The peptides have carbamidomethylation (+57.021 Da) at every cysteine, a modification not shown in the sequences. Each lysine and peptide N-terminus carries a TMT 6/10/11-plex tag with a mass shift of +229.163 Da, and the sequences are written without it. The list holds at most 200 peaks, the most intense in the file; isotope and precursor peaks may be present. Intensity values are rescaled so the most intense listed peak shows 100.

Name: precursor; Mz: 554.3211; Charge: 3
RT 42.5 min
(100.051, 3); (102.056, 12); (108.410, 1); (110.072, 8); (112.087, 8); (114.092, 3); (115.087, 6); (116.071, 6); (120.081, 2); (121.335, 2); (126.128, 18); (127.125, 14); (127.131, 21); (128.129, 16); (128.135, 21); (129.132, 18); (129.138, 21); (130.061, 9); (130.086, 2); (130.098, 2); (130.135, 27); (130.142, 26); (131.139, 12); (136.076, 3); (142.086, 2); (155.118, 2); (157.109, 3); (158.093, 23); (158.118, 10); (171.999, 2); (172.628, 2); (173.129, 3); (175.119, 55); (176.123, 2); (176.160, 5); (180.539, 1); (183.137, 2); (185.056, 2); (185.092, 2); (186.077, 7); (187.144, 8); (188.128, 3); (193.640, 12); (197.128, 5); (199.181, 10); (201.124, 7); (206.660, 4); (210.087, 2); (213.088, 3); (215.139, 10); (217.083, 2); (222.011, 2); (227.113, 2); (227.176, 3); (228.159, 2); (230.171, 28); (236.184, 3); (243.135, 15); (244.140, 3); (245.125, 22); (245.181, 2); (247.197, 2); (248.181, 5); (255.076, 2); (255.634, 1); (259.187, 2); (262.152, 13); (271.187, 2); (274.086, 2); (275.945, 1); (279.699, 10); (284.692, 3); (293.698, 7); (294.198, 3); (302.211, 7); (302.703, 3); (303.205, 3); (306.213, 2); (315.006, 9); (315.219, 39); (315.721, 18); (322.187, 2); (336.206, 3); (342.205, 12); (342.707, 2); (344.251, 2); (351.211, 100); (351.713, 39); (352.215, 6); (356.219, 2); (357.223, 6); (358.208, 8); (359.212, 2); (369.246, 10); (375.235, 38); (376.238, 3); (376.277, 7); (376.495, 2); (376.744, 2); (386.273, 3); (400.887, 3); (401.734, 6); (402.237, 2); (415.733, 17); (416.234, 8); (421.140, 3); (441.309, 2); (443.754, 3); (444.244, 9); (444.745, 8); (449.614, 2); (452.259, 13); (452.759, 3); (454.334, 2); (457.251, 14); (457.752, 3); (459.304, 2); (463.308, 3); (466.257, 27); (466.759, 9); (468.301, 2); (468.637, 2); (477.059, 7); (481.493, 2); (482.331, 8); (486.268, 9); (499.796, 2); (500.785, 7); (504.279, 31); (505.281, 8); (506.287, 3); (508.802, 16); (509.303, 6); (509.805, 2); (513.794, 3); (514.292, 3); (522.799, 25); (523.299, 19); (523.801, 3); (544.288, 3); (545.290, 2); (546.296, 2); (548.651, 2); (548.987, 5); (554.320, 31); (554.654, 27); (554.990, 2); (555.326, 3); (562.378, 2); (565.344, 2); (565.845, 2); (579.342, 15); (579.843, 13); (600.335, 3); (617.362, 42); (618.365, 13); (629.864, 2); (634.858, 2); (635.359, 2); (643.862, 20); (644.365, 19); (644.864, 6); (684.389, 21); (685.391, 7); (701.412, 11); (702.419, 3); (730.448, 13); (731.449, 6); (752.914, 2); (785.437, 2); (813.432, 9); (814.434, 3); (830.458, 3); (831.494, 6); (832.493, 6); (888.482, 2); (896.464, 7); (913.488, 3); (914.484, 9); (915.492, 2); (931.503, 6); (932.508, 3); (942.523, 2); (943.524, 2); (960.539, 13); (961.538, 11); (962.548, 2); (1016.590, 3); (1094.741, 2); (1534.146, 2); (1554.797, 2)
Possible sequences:
  RLSDETLLEISR	firm
Elemental formula: C68[13C]4H126N19[15N]O24
Calculated mass: 1659.9358 Da
Precursor error: +3.4 ppm
Explained intensity: 75%
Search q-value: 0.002
Source protein: Hexokinase-2 (Hk2, O08528)
Neutral mass: 1659.941 Da
Termini: one end was not made by the enzyme
Identified fragments:
175.119	y_1
262.152	y_2
375.235	y_3
504.279	y_4
617.362	y_5
730.448	y_6
831.494	y_7
960.539	y_8
386.273	b_1
193.640	b_1++
293.698	b_3++
701.412	b_4
351.211	b_4++
830.458	b_5
415.733	b_5++
931.503	b_6
466.257	b_6++
522.799	b_7++
579.342	b_8++
643.862	b_9++
157.109	y_1-H2O
158.093	y_1-NH3
244.140	y_2-H2O
245.125	y_2-NH3
357.223	y_3-H2O
358.208	y_3-NH3
486.268	y_4-H2O
600.335	y_5-NH3
942.523	y_8-H2O
482.331	b_2-NH3
284.692	b_3-H2O++
684.389	b_4-NH3
342.205	b_4-H2O++
813.432	b_5-NH3
913.488	b_6-H2O
914.484	b_6-NH3
457.251	b_6-H2O++
513.794	b_7-H2O++
634.858	b_9-H2O++
548.651	precursor-NH3+++
554.320	precursor+++
173.129	int LS-CO
187.144	int TL-CO
197.128	int TL-H2O
199.181	int LL-CO
201.124	int LS
215.139	int TL
227.176	int LL
243.135	int LE
356.219	int LLE
102.056	immonium E
112.087	immonium R-NH3
230.171	whole tag
126.128	tag reporter
127.125	tag reporter
127.131	tag reporter
128.129	tag reporter
128.135	tag reporter
129.132	tag reporter
129.138	tag reporter
130.135	tag reporter
130.142	tag reporter
131.139	tag reporter
176.123	y_1 iso1
294.198	b_3++ iso1
342.707	b_4-H2O++ iso1
351.713	b_4++ iso1
352.215	b_4++ iso2
359.212	y_3-NH3 iso1
376.238	y_3 iso1
416.234	b_5++ iso1
457.752	b_6-H2O++ iso1
466.759	b_6++ iso1
505.281	y_4 iso1
506.287	y_4 iso2
514.292	b_7-H2O++ iso1
523.299	b_7++ iso1
523.801	b_7++ iso2
554.654	precursor+++ iso1
554.990	precursor+++ iso2
555.326	precursor+++ iso3
579.843	b_8++ iso1
618.365	y_5 iso1
635.359	b_9-H2O++ iso1
644.365	b_9++ iso1
644.864	b_9++ iso2
685.391	b_4-NH3 iso1
702.419	b_4 iso1
731.449	y_6 iso1
814.434	b_5-NH3 iso1
832.493	y_7 iso1
915.492	b_6-NH3 iso1
932.508	b_6 iso1
943.524	y_8-H2O iso1
961.538	y_8 iso1
962.548	y_8 iso2

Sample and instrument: The biological source of the sample is Mus musculus. Experimental condition: strain: C57BL/6 background; material: tibialis anterior muscle; health: mixed: healthy and Duchenne muscular dystrophy models; time: 80 weeks of age; multiplexed genotypes: wild type, mdx, mdx52 (3 mice each); fraction: IEF fraction 57. The protease used was trypsin. Which instrument and fragmentation? Q Exactive and HCD.